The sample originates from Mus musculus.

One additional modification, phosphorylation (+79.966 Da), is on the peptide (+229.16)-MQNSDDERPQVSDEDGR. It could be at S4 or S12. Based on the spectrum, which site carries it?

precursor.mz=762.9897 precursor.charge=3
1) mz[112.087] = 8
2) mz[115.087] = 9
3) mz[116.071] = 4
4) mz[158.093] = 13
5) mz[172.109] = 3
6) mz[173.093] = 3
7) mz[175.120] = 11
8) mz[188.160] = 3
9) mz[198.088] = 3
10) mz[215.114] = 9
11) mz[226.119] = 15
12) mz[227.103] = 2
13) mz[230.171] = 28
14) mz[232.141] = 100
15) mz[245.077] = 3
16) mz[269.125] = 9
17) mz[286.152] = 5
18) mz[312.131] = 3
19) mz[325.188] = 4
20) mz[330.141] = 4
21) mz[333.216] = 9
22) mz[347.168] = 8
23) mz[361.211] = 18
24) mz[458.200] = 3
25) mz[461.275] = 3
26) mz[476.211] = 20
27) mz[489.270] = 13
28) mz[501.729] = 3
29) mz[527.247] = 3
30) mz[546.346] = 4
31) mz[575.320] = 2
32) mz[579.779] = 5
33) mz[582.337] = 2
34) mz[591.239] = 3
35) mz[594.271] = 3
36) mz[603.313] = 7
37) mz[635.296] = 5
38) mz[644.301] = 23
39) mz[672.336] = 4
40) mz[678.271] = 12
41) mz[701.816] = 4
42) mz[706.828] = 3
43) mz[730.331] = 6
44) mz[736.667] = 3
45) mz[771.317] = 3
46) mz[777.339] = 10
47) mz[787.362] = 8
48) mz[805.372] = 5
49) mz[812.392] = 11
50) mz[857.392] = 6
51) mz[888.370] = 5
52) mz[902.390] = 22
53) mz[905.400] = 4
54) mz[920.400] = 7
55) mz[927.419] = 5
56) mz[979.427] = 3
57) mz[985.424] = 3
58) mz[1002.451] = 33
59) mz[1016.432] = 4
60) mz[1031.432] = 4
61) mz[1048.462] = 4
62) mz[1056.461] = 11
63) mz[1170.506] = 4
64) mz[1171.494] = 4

Site: S4. Peptide: (+229.16)-MQNS(+79.97)DDERPQVSDEDGR. The fragment evidence, y11++ at 644.301, y6 at 678.271 and y9 at 1002.451, agrees with S4 but not with S12.

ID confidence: 99%
Ion assignments: Imm-R-NH3 at 112.087 | y1-NH3 at 158.093 | y1 at 175.120 | y2-NH3 at 215.114 | int PQ at 226.119 | tag ion at 230.171 | y2 at 232.141 | int DE at 245.077 | int ER at 286.152 | int PQV at 325.188 | y3-NH3 at 330.141 | a1 at 333.216 | y3 at 347.168 | b1 at 361.211 | y4-H2O at 458.200 | a2 at 461.275 | y4 at 476.211 | b2 at 489.270 | y9++ at 501.729 | int PQVSD at 527.247 | a3 at 575.320 | y10++ at 579.779 | y5 at 591.239 | b8-H3PO4++ at 594.271 | b3 at 603.313 | y11-H2O++ at 635.296 | y11++ at 644.301 | b4-H3PO4 at 672.336 | y6 at 678.271 | y12++ at 701.816 | b10-H3PO4++ at 706.828 | p-H3PO4+++ at 730.331 | y7 at 777.339 | b5-H3PO4 at 787.362 | b13-H3PO4++ at 857.392 | y8-NH3 at 888.370 | b6-H3PO4 at 902.390 | y8 at 905.400 | b15-H3PO4++ at 979.427 | y9-NH3 at 985.424 | y9 at 1002.451 | b7-H3PO4 at 1031.432